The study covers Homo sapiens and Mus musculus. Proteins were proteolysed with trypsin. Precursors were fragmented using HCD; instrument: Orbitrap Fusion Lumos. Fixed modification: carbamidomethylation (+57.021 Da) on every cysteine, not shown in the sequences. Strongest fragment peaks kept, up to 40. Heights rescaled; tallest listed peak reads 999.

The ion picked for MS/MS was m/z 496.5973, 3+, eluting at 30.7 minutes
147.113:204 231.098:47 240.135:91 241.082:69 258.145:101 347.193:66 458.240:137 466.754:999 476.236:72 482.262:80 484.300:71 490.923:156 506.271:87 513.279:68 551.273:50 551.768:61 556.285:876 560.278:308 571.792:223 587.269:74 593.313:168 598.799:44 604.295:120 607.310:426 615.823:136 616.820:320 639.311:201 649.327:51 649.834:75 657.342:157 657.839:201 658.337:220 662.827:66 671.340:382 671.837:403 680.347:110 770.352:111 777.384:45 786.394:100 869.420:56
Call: [Carbamyl]-LQRDVREAMAQK (doubtful, 35%)
Ion assignments: 147.113 [y1], 258.145 [y2-17], 458.240 [y8-17^2+], 466.754 [y8^2+], 490.923 [p-17^3+], 506.271 [b8^2+], 556.285 [b4], 571.792 [b9^2+], 593.313 [y10-18^2+], 598.799 [b10-17^2+], 607.310 [b10^2+], 657.342 [y11-18^2+], 657.839 [y11-17^2+], 658.337 [y11-17^2+ isotope], 662.827 [b11-17^2+], 671.340 [b11^2+], 671.837 [b11^2+ isotope]